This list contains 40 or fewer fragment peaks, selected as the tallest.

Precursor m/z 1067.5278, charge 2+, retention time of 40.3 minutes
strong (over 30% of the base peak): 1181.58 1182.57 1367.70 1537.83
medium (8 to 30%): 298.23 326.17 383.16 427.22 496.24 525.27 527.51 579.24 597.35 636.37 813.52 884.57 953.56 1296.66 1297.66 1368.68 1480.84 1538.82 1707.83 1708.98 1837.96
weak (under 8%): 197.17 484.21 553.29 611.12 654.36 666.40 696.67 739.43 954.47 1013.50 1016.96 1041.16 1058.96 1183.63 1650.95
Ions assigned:
666.40: y5
813.52: y6 +F
884.57: y7 +A
1013.50: y8 +E
1181.58: y10 +PA
1296.66: y11 +D
1367.70: y12 +A
1480.84: y13 +L
1537.83: y14 +G
1650.95: y15 +L
1707.83: y16 +G
1016.96: y19(2+) +PVE
298.23: b3 +TPV
427.22: b4 +E
484.21: b5 +G
597.35: b6 +L
654.36: b7 +G
953.56: b10 +LAD
579.24: b6-18
636.37: b7-18
739.43: a8
954.47: b10 iso1
1182.57: y10 iso1
1297.66: y11 iso1
1368.68: y12 iso1
1538.82: y14 iso1
1708.98: y16 iso1
Possible identities:
- TPVEGLGLADPAEAFQFTDR: 0.99
Molecular formula: C95H144N24O32
Calculated monoisotopic mass: 2133.0378 Da
Precursor mass error: +1.5 ppm
Matched intensity: 83%
Bond coverage: 13 of 19
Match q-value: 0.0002
Measured neutral mass: 2133.041 Da

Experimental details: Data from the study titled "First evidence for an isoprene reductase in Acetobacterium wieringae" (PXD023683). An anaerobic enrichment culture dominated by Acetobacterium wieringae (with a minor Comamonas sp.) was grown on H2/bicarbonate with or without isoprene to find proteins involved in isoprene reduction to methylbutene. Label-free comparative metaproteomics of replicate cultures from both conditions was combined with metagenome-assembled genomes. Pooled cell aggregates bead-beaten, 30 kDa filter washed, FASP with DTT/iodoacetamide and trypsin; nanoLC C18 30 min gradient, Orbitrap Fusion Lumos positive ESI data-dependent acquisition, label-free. Recorded for this sample: organism: enrichment culture (Acetobacterium wieringae and Comamonas sp.); material: cells; medium: H2/bicarbonate minimal medium; treatment: no isoprene; time: 10 days. Proteins were subjected to digestion with trypsin. Tandem mass spectra were obtained on Orbitrap Fusion Lumos by means of HCD fragmentation. MS2 resolution: low (0.5 m/z tolerance).